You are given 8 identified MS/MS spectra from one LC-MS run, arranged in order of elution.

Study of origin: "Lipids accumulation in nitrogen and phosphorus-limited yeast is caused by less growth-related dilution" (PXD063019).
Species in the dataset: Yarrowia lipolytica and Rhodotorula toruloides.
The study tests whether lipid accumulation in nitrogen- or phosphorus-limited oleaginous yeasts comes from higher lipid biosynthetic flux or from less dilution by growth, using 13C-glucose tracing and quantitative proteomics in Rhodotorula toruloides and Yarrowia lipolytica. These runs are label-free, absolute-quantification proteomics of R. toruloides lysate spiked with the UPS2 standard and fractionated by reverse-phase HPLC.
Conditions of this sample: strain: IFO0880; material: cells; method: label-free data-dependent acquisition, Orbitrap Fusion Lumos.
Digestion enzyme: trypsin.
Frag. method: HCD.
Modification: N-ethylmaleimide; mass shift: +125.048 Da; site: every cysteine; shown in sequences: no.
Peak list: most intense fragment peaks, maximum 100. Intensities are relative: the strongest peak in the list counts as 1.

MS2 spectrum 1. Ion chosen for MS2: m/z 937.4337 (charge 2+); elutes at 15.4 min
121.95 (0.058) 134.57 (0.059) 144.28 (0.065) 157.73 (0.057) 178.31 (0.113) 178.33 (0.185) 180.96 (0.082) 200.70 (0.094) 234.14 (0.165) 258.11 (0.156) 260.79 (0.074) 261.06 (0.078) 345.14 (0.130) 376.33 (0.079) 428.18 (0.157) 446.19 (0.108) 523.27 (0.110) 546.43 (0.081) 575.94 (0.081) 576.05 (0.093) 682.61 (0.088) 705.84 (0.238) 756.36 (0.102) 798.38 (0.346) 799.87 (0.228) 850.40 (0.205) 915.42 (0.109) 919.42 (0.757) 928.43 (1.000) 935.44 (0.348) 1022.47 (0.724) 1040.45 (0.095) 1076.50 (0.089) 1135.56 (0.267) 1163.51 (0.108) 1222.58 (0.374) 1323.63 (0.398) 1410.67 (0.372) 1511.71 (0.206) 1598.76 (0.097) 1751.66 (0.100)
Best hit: SSTSTSTSLSHSTSTSTSK
Certainty: 99%
Error: -1.1 ppm; Bond coverage: 13 of 18; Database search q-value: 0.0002
Peak identities: 234.14 is y2, 258.11 is b3-H2O, 345.14 is b4-H2O, 446.19 is b5-H2O, 523.27 is y5, 705.84 is y14^2, 756.36 is y15^2, 798.38 is y8, 799.87 is y16^2, 850.40 is y17^2, 928.43 is p-H2O^2, 935.44 is y9, 1022.47 is y10, 1076.50 is b11, 1135.56 is y11, 1163.51 is b12, 1222.58 is y12, 1323.63 is y13, 1410.67 is y14, 1511.71 is y15, 1598.76 is y16

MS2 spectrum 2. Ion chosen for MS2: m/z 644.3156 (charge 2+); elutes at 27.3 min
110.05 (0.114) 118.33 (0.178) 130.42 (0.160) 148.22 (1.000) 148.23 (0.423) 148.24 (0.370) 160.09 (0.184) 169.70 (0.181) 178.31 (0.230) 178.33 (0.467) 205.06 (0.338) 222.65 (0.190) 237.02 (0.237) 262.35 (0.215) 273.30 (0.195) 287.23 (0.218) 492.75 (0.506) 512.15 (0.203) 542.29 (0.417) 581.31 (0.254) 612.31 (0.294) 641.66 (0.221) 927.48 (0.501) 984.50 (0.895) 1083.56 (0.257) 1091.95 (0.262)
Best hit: GM[+15.9949]VGPNQYHIR
Certainty: 90%
Error: -1.8 ppm; Bond coverage: 3 of 10; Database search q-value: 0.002
Peak identities: 205.06 is b2, 492.75 is y8^2, 542.29 is y9^2, 612.31 is p-CH4SO^2, 927.48 is y7, 984.50 is y8, 1083.56 is y9

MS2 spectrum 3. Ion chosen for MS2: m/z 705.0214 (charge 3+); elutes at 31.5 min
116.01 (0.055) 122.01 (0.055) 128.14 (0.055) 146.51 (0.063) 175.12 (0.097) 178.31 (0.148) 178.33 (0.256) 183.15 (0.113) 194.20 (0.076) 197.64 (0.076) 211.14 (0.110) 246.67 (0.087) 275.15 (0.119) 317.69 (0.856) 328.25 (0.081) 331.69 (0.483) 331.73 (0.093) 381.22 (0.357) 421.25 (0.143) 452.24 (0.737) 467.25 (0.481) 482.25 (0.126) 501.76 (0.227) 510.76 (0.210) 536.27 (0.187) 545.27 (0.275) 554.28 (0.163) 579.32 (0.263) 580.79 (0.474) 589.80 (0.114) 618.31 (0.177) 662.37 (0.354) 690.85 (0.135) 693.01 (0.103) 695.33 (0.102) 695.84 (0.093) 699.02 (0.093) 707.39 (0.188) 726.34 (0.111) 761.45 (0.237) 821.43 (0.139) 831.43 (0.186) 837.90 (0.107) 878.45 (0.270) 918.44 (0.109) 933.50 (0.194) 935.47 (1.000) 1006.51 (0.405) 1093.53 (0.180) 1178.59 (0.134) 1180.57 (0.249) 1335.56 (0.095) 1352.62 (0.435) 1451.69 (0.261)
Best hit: TRGHPIVGDSSAGGNQSAFVR
Certainty: 99%
Error: -1.7 ppm; Bond coverage: 14 of 20; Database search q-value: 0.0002
Peak identities: 175.12 is y1, 183.15 is internal PI-CO, 211.14 is internal PI, 275.15 is b5^2, 331.69 is b6^2, 381.22 is b7^2, 421.25 is y3, 452.24 is b4, 467.25 is b9^2, 501.76 is b10-H2O^2, 510.76 is b10^2, 545.27 is b11-H2O^2, 554.28 is b11^2, 579.32 is y5, 580.79 is b12-H2O^2, 589.80 is b12^2, 618.31 is b13^2, 662.37 is b6, 695.33 is b15-NH3^2, 699.02 is p-H2O^3, 707.39 is y6, 726.34 is y15^2, 761.45 is b7, 821.43 is y7, 831.43 is y17^2, 837.90 is b18-H2O^2, 878.45 is y8, 918.44 is y9-NH3, 933.50 is b9, 935.47 is y9, 1006.51 is y10, 1093.53 is y11, 1178.59 is b12, 1180.57 is y12, 1352.62 is y14, 1451.69 is y15

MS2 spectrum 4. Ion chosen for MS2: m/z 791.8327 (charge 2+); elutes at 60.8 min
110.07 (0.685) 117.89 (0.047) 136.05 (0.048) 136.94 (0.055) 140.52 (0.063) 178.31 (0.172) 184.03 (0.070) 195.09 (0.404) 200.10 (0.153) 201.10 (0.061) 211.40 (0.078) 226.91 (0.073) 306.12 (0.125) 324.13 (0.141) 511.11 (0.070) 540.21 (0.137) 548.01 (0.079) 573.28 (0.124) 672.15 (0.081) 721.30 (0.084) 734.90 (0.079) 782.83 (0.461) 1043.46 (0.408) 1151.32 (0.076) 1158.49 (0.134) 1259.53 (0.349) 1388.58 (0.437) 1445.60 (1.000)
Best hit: HGETDCLECIGR
Certainty: 99%
Error: -2.7 ppm; Bond coverage: 6 of 11; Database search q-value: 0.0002
Peak identities: 110.07 is imm(H), 195.09 is b2, 306.12 is b3-H2O, 324.13 is b3, 540.21 is b5, 573.28 is y4, 782.83 is p-H2O^2, 1043.46 is y7, 1158.49 is y8, 1259.53 is y9, 1388.58 is y10, 1445.60 is y11

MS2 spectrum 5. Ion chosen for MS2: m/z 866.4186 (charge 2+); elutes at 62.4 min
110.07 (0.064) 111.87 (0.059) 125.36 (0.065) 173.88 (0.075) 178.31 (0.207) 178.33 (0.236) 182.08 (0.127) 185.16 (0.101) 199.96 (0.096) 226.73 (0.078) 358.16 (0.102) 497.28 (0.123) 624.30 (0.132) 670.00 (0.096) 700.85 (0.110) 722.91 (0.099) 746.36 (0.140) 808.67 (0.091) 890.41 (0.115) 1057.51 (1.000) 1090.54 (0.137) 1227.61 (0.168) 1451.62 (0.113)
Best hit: LDEFGLPVDAHEYAR
Certainty: 90%
Error: -2.2 ppm; Bond coverage: 4 of 14; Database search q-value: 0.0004
Peak identities: 110.07 is imm(H), 358.16 is b3, 746.36 is y6, 1057.51 is b10, 1227.61 is y11

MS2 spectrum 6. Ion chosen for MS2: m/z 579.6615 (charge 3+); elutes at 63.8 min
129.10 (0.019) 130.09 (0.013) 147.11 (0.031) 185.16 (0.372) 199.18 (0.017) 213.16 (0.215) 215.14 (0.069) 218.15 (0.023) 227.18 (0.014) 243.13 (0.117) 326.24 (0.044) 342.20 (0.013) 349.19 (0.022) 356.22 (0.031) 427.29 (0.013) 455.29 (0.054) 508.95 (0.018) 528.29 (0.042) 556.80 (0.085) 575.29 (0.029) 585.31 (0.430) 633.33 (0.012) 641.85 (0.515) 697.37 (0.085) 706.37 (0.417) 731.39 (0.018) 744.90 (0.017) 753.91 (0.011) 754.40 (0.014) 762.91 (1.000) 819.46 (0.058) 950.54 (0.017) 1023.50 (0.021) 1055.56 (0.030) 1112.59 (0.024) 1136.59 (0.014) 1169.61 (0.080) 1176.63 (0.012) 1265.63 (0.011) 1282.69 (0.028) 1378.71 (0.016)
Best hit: VILEIGGPNLRPEMAK
Certainty: 99%
Error: -1.6 ppm; Bond coverage: 12 of 15; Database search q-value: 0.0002
Peak identities: 129.10 is y1-H2O, 130.09 is y1-NH3, 147.11 is y1, 185.16 is a2, 199.18 is internal IL-CO, 213.16 is b2, 215.14 is internal LE-CO, 218.15 is y2, 227.18 is internal IL, 243.13 is internal LE, 326.24 is b3, 349.19 is y3, 356.22 is internal ILE, 427.29 is a4, 455.29 is b4, 508.95 is y14^3, 528.29 is y9^2, 556.80 is y10^2, 575.29 is y5, 585.31 is y11^2, 633.33 is y12-NH3^2, 641.85 is y12^2, 697.37 is y13-H2O^2, 706.37 is y13^2, 731.39 is y6, 753.91 is y14-H2O^2, 754.40 is y14-NH3^2, 762.91 is y14^2, 819.46 is y15^2, 1055.56 is y9, 1112.59 is y10, 1169.61 is y11, 1282.69 is y12

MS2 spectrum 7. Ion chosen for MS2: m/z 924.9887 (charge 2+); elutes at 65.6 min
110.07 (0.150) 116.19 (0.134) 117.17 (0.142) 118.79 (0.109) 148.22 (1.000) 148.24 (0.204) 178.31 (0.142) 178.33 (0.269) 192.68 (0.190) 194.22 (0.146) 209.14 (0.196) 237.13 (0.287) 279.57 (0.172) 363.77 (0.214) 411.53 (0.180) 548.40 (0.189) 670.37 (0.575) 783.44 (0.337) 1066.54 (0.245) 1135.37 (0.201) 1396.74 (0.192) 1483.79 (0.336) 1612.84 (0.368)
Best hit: HVESGALMQIIPGNNIR
Certainty: 90%
Error: -2.6 ppm; Bond coverage: 4 of 16; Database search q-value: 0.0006
Peak identities: 110.07 is imm(H), 209.14 is a2, 237.13 is b2, 670.37 is y6, 783.44 is y7, 1066.54 is b10, 1483.79 is y14, 1612.84 is y15

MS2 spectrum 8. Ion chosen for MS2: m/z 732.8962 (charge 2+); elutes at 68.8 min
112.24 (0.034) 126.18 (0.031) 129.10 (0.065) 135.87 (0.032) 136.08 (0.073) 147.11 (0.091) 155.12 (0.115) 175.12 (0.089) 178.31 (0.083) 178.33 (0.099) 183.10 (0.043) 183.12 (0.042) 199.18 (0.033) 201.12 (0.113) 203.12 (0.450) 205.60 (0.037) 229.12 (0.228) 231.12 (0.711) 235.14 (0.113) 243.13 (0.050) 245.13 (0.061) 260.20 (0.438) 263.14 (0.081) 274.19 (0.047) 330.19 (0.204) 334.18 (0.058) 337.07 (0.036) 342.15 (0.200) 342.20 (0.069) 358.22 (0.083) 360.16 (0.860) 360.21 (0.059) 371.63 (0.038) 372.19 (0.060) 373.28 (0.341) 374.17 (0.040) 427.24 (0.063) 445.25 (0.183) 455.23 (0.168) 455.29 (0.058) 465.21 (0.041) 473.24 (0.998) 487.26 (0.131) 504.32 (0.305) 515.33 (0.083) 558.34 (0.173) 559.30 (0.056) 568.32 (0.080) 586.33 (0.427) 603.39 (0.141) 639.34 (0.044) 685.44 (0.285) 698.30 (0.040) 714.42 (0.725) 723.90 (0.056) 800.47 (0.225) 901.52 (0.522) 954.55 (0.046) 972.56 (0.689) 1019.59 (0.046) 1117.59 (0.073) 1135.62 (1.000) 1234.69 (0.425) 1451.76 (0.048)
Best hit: VMVYATDGLQLVR
Certainty: 99%
Error: -1.9 ppm; Bond coverage: 9 of 12; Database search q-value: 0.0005
Peak identities: 136.08 is imm(Y), 175.12 is y1, 203.12 is a2, 231.12 is b2, 235.14 is internal VY-CO, 263.14 is internal VY, 274.19 is y2, 330.19 is b3, 334.18 is internal VYA, 515.33 is y4, 559.30 is y10-H2O^2, 568.32 is y10^2, 685.44 is y6, 723.90 is p-H2O^2, 800.47 is y7, 901.52 is y8, 954.55 is y9-H2O, 972.56 is y9, 1117.59 is y10-H2O, 1135.62 is y10, 1234.69 is y11